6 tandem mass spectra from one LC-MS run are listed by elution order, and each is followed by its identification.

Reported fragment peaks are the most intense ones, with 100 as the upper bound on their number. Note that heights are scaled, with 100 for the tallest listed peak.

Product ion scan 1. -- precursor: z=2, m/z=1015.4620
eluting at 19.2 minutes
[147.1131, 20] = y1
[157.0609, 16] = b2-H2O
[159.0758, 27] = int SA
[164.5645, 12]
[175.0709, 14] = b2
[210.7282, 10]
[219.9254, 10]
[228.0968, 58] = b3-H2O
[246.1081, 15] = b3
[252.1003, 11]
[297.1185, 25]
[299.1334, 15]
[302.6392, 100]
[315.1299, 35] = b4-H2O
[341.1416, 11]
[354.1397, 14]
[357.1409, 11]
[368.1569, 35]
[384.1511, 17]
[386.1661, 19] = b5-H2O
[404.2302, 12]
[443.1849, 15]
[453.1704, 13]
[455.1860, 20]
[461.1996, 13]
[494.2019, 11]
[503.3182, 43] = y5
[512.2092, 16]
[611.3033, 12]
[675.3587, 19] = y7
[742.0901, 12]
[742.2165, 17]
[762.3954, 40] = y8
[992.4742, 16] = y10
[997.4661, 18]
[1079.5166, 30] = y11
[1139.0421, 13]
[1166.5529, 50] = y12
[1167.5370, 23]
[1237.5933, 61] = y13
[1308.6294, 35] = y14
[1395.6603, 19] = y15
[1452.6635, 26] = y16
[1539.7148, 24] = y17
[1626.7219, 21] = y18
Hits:
#1 SSASASSGSAASSTESGN[Deamidated]GSLVK 98%
Mods: deamidation on N18 | Precursor error: +0.5 ppm | Bond coverage: 15 of 22 | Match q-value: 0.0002

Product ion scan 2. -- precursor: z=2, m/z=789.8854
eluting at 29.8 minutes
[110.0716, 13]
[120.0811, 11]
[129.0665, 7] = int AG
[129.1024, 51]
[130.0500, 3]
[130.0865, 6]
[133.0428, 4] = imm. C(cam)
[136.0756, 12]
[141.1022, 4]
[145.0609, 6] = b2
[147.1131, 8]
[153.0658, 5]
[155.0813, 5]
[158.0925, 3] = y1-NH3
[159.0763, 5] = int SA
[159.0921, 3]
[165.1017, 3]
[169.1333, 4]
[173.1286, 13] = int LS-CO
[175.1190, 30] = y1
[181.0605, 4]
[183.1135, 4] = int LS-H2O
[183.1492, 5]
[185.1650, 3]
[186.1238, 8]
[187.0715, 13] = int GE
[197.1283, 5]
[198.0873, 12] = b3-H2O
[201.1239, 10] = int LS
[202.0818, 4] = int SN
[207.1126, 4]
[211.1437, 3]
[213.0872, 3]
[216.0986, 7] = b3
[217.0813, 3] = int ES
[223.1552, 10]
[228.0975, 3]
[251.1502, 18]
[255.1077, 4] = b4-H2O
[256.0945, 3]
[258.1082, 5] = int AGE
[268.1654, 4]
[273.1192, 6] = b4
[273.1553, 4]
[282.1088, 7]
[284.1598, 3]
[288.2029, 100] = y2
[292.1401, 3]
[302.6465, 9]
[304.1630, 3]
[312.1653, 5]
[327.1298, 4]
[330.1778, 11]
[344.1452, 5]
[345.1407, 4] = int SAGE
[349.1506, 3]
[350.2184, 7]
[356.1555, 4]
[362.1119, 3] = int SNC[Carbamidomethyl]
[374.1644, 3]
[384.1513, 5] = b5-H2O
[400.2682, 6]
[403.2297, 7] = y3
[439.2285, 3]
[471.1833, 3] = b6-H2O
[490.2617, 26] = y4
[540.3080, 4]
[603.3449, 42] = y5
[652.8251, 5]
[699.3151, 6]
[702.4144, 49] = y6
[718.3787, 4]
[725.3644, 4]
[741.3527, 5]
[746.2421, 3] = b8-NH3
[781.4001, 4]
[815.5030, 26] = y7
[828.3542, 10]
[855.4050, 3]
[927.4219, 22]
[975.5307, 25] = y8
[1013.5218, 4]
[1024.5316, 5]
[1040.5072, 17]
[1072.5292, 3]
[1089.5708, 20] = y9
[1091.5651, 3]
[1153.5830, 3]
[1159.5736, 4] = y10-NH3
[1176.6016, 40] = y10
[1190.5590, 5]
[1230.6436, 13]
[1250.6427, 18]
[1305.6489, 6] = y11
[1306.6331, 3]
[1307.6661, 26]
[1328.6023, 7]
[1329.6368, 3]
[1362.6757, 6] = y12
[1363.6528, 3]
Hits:
#1 GSAGESNC[Carbamidomethyl]IVLSDIR isolated at M+1 99%
Mods: carbamidomethylation on C8 | Bond coverage: 13 of 14 | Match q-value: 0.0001

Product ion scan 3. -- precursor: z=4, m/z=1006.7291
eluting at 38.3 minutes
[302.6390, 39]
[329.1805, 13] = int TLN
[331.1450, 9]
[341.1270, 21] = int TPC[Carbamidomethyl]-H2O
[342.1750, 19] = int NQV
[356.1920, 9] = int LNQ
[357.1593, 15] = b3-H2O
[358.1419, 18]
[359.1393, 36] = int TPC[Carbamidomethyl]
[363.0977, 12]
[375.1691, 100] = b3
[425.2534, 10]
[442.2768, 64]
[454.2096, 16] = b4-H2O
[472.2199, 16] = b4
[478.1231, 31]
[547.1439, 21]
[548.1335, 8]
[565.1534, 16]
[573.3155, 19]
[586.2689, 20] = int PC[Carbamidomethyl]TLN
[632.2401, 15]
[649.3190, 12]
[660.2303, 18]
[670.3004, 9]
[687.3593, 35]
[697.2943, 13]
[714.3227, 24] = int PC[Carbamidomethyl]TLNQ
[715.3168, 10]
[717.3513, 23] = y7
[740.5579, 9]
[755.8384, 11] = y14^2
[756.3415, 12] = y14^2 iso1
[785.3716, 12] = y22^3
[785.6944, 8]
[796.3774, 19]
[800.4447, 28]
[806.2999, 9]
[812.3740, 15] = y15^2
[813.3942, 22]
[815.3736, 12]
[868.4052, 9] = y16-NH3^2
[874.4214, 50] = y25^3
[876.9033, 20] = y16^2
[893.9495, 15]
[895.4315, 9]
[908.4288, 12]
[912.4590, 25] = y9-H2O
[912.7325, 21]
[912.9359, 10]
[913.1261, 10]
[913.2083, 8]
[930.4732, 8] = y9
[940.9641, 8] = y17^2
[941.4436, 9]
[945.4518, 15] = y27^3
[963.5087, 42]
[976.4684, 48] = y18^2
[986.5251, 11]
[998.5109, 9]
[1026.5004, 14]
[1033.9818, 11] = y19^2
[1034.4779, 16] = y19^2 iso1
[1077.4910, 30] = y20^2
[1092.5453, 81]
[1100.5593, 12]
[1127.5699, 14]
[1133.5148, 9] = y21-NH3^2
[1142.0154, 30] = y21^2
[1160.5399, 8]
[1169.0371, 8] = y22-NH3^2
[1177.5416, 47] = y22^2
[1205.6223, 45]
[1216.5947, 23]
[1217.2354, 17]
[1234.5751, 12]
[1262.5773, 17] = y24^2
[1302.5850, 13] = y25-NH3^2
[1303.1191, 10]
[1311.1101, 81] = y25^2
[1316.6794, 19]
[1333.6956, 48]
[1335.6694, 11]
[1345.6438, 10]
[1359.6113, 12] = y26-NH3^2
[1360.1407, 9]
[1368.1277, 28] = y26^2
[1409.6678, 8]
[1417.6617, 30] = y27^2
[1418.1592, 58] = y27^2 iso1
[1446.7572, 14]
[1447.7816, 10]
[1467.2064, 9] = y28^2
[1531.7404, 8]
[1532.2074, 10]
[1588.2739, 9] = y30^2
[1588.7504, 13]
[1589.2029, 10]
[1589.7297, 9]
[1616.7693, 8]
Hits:
#1 C[Carbamidomethyl]LTPC[Carbamidomethyl]TLNQVVNPGLAESDAKELYAC[Carbamidomethyl]GEGRPGTAESR isolated at M+3 85%
#2 C[Carbamidomethyl]LTPC[Carbamidomethyl]TLN[Deamidated]QVVNPGLAESDAKELYAC[Carbamidomethyl]GEGRPGTAESR isolated at M+2 10%
Mods: carbamidomethylation on C1, carbamidomethylation on C5 and carbamidomethylation on C26 | Bond coverage: 19 of 36 | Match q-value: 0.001

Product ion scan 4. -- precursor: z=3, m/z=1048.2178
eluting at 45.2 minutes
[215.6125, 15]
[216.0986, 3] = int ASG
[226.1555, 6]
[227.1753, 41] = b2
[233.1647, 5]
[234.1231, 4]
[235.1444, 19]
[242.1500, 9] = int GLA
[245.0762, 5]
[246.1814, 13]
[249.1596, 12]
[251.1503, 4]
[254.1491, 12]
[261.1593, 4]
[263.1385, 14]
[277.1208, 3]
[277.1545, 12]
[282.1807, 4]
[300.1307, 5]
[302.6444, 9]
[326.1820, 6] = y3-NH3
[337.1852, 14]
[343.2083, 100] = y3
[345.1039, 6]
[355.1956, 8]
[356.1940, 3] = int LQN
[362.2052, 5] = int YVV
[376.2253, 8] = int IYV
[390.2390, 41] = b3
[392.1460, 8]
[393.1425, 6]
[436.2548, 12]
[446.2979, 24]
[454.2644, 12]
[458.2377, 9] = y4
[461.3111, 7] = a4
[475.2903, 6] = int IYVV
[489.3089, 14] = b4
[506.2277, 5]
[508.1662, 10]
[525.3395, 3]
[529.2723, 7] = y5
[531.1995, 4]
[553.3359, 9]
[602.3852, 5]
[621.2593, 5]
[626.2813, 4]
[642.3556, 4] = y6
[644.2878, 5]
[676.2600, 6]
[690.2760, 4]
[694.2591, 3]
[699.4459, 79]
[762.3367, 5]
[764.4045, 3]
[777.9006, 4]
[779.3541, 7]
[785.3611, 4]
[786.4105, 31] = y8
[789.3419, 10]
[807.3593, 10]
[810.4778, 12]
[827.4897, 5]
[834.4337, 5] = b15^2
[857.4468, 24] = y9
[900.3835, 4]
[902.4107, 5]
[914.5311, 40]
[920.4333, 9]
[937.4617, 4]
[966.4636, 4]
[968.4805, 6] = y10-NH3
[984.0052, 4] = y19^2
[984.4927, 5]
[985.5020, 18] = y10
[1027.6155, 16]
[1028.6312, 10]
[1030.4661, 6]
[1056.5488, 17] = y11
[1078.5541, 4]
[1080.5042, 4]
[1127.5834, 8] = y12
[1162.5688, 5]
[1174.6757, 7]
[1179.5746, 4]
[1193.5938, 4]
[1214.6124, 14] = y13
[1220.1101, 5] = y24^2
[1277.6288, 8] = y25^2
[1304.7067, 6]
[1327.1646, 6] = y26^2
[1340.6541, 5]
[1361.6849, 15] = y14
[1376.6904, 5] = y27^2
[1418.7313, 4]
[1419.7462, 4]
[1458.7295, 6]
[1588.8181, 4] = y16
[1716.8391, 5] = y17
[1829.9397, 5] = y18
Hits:
#1 IIYVVDSGQSLHLQNIFSAAQASGLADPAR isolated at M+1 99%
Mods: none | Bond coverage: 21 of 29 | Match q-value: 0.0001

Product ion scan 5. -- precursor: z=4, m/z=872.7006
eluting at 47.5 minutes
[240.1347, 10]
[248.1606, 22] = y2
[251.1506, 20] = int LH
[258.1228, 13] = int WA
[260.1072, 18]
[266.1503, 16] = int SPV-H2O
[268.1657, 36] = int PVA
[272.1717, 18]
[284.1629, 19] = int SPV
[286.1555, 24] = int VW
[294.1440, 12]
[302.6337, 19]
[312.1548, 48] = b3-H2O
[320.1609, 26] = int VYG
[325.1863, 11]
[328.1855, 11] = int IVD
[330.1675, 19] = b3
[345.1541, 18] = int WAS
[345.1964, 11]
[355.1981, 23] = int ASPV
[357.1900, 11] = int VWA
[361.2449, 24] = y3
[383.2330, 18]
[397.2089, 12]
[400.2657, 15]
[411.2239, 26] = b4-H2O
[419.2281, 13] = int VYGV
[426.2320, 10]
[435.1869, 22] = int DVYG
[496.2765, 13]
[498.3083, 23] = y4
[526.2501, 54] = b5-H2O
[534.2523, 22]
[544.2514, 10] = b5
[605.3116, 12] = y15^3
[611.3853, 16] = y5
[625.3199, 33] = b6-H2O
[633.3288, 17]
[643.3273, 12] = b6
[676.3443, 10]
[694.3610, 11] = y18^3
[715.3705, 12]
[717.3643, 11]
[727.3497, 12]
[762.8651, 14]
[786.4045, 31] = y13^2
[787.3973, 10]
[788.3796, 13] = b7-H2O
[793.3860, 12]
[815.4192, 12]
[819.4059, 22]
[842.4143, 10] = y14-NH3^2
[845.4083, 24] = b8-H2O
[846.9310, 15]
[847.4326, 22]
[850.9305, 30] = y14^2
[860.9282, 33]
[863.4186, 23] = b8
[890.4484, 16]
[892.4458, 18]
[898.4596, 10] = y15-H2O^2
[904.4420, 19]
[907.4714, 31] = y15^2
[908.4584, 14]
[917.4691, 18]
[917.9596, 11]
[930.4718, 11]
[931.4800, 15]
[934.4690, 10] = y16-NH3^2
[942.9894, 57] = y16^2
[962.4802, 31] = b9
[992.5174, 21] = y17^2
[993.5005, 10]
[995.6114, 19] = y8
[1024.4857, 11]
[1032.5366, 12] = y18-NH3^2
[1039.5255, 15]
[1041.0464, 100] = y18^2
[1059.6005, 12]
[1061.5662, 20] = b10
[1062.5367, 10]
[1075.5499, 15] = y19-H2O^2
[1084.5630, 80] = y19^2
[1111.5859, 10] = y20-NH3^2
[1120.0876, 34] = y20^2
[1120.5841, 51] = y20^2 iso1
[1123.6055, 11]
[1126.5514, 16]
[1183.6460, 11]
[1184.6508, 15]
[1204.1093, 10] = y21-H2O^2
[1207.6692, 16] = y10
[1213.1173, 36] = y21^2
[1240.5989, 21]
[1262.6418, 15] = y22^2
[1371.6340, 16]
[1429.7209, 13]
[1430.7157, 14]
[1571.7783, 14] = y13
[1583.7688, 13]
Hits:
#1 ESIVDVYGVVWASPVAIEGC[Carbamidomethyl]FPDRVELHITK isolated at M+2 99%
Mods: carbamidomethylation on C20 | Bond coverage: 20 of 30 | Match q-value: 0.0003

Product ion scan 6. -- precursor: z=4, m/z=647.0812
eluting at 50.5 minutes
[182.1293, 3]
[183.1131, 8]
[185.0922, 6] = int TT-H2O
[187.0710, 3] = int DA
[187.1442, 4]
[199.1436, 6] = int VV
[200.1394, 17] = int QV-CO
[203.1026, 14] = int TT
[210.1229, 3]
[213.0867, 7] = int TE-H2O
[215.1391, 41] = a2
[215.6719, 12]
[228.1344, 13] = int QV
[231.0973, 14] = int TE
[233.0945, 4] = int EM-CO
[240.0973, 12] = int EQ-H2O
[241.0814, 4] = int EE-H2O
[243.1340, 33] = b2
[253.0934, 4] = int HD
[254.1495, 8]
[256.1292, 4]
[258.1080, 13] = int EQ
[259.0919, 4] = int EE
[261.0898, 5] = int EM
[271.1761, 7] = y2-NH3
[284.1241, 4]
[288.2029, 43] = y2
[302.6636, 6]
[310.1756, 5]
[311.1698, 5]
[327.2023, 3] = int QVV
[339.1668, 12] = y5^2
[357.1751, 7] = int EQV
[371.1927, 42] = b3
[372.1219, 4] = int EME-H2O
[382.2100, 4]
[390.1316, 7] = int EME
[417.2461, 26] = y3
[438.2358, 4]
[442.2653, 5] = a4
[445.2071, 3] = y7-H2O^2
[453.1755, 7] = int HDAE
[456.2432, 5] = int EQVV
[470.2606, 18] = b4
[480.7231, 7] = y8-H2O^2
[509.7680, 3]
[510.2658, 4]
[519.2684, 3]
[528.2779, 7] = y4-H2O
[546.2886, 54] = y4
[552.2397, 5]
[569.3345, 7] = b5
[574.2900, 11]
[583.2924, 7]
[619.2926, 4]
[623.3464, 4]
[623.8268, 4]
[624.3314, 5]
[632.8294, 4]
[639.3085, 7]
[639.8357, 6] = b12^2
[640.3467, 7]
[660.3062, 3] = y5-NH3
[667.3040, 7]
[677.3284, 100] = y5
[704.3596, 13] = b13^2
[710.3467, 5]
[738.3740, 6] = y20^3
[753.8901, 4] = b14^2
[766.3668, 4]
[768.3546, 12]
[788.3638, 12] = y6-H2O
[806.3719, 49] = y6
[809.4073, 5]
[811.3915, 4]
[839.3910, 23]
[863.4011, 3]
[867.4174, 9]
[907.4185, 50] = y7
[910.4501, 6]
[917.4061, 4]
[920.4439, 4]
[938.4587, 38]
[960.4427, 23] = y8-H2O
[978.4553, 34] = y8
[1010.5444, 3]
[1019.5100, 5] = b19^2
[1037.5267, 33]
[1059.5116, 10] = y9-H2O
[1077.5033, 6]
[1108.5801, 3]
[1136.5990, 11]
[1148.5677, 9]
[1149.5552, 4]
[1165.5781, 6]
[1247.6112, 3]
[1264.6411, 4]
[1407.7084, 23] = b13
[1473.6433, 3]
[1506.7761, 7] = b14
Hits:
#1 IEQVVATTLHDAEVVATEMEELR isolated at M+2 99%
Mods: none | Bond coverage: 14 of 22 | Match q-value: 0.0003

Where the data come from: The analysed material came from Echinococcus multilocularis. Conditions of this sample: material: metacestode vesicle tissue; method: nanoLC C18, Q Exactive, data-dependent label-free. The peptides come from proteins digested with trypsin. The technique used to fragment the peptides was HCD.